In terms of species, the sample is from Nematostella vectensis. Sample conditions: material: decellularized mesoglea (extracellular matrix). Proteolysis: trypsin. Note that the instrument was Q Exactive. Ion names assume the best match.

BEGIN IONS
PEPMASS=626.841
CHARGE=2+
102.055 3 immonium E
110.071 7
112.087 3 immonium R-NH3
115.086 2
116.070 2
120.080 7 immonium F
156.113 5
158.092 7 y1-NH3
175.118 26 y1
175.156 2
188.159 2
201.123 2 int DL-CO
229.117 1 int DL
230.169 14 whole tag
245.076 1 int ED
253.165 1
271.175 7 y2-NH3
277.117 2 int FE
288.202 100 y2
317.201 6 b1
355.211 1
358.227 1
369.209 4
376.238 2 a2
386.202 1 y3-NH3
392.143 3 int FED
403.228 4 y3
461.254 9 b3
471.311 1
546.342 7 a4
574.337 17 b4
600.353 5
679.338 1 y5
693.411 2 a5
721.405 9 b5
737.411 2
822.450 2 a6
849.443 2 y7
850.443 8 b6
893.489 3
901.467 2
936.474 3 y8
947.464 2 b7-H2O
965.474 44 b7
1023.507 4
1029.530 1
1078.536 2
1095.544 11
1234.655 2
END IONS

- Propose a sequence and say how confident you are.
  [+229.1629]-SSGIFEDLR (prob. 99%)

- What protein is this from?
  Amine oxidase (NEMVEDRAFT_v1g243223, A7S6L3), residues 76 to 84.

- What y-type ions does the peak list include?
  y1, y2, y3, y5, y7 and y8.